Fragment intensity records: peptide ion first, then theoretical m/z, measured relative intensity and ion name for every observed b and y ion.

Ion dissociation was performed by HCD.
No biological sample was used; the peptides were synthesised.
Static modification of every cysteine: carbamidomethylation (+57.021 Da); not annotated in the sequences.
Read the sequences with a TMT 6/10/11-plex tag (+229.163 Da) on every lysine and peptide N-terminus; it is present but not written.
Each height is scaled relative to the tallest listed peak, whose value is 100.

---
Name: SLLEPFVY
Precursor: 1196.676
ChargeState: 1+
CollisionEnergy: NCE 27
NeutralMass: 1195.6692
x: [317.202,430.286,525.271,543.370,672.413,769.466,916.534,1015.603]
abundance: [3,11,5,21,100,4,16,30]
assignment: ["b(1)","b(2)","y(4)","b(3)","b(4)","b(5)","b(6)","b(7)"]

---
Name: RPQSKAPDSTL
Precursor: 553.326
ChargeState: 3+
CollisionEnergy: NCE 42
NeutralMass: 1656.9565
x: [132.102,193.639,233.150,386.271,483.324,528.340,532.261,563.858,603.298,611.383,612.385,636.854,669.898,698.415,713.414,763.938,1272.700]
abundance: [57,36,57,50,21,36,36,29,14,7,14,21,100,21,21,7,7]
assignment: ["y(1)","b(1)^2+","y(2)","b(1)","b(2)","b(5)^2+","y(5)","b(6)^2+","y(6)","b(3)","b(7)^2+","y(10)^2+","b(8)^2+","b(4)","b(9)^2+","b(10)^2+","y(10)"]

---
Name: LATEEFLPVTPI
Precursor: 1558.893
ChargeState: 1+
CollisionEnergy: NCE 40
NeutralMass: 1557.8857
x: [229.155,330.202,343.254,414.291,515.339,644.382,773.424,920.493,1033.577]
abundance: [12,5,48,39,27,61,100,23,4]
assignment: ["y(2)","y(3)","b(1)","b(2)","b(3)","b(4)","b(5)","b(6)","b(7)"]

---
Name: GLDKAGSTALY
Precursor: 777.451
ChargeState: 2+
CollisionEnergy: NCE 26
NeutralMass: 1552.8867
x: [287.192,295.165,400.276,472.302,500.813,515.303,544.329,594.853,630.372,686.914,943.598,1039.599,1154.625,1188.699]
abundance: [2,2,2,4,2,24,6,20,69,100,2,15,2,1]
assignment: ["b(1)","y(2)","b(2)","b(5)^2+","b(6)^2+","b(3)","b(7)^2+","b(8)^2+","b(9)^2+","b(10)^2+","b(5)","y(8)","y(9)","b(8)"]

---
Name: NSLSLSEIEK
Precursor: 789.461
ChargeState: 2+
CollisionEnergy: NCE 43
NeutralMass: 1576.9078
x: [344.213,376.276,431.245,505.318,544.329,618.402,631.361,744.445,747.445,831.477,834.477,947.561,960.520,1034.593,1073.604,1147.677,1202.647,1234.709]
abundance: [77,87,100,45,53,30,69,26,12,24,27,9,30,13,10,3,7,5]
assignment: ["b(1)","y(1)","b(2)","y(2)","b(3)","y(3)","b(4)","b(5)","y(4)","b(6)","y(5)","y(6)","b(7)","y(7)","b(8)","y(8)","b(9)","y(9)"]

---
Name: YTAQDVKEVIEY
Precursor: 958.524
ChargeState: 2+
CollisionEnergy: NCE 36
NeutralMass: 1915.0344
x: [182.081,393.234,494.281,565.318,632.869,693.377,697.390,746.924,803.466,808.404,867.988,907.472,1009.577,1108.645,1223.672,1264.730,1351.731,1393.773,1422.768,1523.815]
abundance: [1,26,19,11,23,11,100,55,31,62,24,17,11,17,5,3,3,3,5,6]
assignment: ["y(1)","b(1)","b(2)","b(3)","b(7)^2+","b(4)","b(8)^2+","b(9)^2+","b(10)^2+","b(5)","b(11)^2+","b(6)","y(6)","y(7)","y(8)","b(7)","y(9)","b(8)","y(10)","y(11)"]

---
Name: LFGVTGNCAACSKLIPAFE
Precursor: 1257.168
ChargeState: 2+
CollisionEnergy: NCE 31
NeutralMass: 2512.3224
x: [295.129,343.254,463.219,490.323,547.344,576.303,646.413,747.460,912.979,918.525,969.521,1026.063,1078.555,1110.108,1149.592,1183.642,1220.630]
abundance: [4,7,13,5,4,2,7,5,11,2,45,100,2,9,2,5,2]
assignment: ["y(2)","b(1)","y(4)","b(2)","b(3)","y(5)","b(4)","b(5)","b(13)^2+","b(7)","b(14)^2+","b(15)^2+","b(8)","b(17)^2+","b(9)","b(18)^2+","b(10)"]

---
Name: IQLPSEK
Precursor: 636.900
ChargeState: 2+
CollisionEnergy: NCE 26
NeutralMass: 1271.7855
x: [343.254,345.205,376.276,471.313,505.318,584.397,592.350,681.450,689.403,802.487,897.524,930.546]
abundance: [54,2,22,46,4,75,5,2,100,19,9,28]
assignment: ["b(1)","y(4)^2+","y(1)","b(2)","y(2)","b(3)","y(3)","b(4)","y(4)","y(5)","b(6)","y(6)"]

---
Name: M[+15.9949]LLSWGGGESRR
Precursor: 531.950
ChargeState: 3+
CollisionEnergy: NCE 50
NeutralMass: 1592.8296
x: [166.114,175.119,209.630,302.662,331.172,331.220,359.683,377.206,418.252,452.723,490.290,496.239,552.781,603.374,661.338,690.406,718.359,904.438,991.470,1217.639]
abundance: [4,100,15,2,5,3,8,51,7,9,23,6,2,6,3,2,13,2,2,1]
assignment: ["y(2)^2+","y(1)","y(3)^2+","y(5)^2+","y(6)^2+","y(2)","y(7)^2+","b(1)","y(3)","y(8)^2+","b(2)","y(9)^2+","y(10)^2+","b(3)","y(6)","b(4)","y(7)","y(8)","y(9)","y(11)"]

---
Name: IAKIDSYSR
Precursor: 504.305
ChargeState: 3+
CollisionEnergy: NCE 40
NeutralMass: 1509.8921
x: [175.119,262.151,343.254,386.278,414.291,425.214,442.820,500.334,512.246,543.850,549.311,584.830,625.381,627.273,668.897,740.357,1097.615,1168.652]
abundance: [54,7,24,26,12,4,7,97,100,39,5,27,10,13,23,11,1,3]
assignment: ["y(1)","y(2)","b(1)","b(3)^2+","b(2)","y(3)","b(4)^2+","b(5)^2+","y(4)","b(6)^2+","y(7)^2+","y(8)^2+","b(7)^2+","y(5)","b(8)^2+","y(6)","y(7)","y(8)"]

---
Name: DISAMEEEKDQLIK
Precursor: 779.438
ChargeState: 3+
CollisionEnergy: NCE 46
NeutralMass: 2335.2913
x: [345.197,376.276,458.281,489.360,545.313,602.444,616.350,730.502,746.392,747.391,803.905,845.529,876.433,1005.476,1134.519]
abundance: [100,37,21,15,30,5,27,5,1,11,6,2,10,6,3]
assignment: ["b(1)","y(1)","b(2)","y(2)","b(3)","y(3)","b(4)","y(4)","b(9)^2+","b(5)","b(10)^2+","y(5)","b(6)","b(7)","b(8)"]